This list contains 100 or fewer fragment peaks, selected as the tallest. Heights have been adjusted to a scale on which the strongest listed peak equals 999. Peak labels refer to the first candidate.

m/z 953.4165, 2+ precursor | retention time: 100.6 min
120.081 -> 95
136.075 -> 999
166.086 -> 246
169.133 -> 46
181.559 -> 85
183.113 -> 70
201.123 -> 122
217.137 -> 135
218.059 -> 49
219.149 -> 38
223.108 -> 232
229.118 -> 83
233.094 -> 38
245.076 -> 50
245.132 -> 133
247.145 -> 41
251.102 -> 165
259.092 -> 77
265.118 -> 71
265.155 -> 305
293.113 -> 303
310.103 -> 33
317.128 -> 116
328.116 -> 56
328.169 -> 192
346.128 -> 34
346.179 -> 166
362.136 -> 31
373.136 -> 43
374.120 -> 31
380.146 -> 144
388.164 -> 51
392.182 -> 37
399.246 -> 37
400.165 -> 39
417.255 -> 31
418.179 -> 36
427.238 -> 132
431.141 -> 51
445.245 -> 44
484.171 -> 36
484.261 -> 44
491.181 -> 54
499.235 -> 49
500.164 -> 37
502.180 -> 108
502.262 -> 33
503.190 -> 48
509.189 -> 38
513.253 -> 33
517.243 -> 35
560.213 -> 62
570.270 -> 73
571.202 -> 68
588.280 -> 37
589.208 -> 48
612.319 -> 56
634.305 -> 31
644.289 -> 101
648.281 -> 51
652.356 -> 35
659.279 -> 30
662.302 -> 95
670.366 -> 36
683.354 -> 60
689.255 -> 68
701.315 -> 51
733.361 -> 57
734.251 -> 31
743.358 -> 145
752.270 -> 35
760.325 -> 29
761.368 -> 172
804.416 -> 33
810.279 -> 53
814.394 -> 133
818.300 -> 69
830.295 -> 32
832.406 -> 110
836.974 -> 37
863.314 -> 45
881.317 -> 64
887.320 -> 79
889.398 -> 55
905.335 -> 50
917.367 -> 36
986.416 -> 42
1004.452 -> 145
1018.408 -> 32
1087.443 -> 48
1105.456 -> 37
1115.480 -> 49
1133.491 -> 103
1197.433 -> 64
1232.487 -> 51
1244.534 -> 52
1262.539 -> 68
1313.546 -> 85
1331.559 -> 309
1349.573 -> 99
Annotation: 166.086 = y1 +F, 265.155 = y2 +V, 644.289 = y5 +SYE, 1244.534 = y11, 245.132 = b2 +IM, 346.179 = b3 +T, 445.245 = b4 +V, 662.302 = b6 +GC(+57.02), 761.368 = b7 +V, 832.406 = b8 +A, 1004.452 = b10 +GD, 1133.491 = b11 +E, 1262.539 = b12 +E, 1349.573 = b13 +S, 247.145 = y2-H2O, 328.169 = b3-H2O, 427.238 = b4-H2O, 484.261 = b5-H2O, 743.358 = b7-H2O, 814.394 = b8-H2O, 1115.480 = b11-H2O, 1331.559 = b13-H2O, 217.137 = a2, 417.255 = a4, 634.305 = a6, 804.416 = a8, 183.113 = internal TV-H2O, 201.123 = internal TV, 218.059 = internal GC(+57.02), 223.108 = internal SY-CO, 229.118 = internal EV, 233.094 = internal MT, 245.076 = internal DE, 251.102 = internal SY, 259.092 = internal EE, 265.118 = internal YE-CO, 293.113 = internal YE, 317.128 = internal VGC(+57.02), 362.136 = internal ESY-H2O, 373.136 = internal AGDE, 374.120 = internal DEE, 380.146 = internal ESY, 388.164 = internal GC(+57.02)VA, 392.182 = internal YEV, 431.141 = internal GDEE, 509.189 = internal EESY, 120.081 = imm(F), 136.075 = imm(Y)
Rank 1: IMTVGC(+57.02)VAGDEESYEVF, probability 99%
Modifications: carbamidomethylation on C6
Chemical formula: C82H124N18O30S2
Calculated mass: 1904.8172 Da
Mass error: +0.6 ppm
Explained intensity: 70%
Cleavages seen: 12 of 16
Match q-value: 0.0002

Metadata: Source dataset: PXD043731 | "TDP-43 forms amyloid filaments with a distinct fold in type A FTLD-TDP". In terms of species, the sample is from Homo sapiens. The peptides come from proteins digested with chymotrypsin. Which instrument and fragmentation? Orbitrap Eclipse and HCD.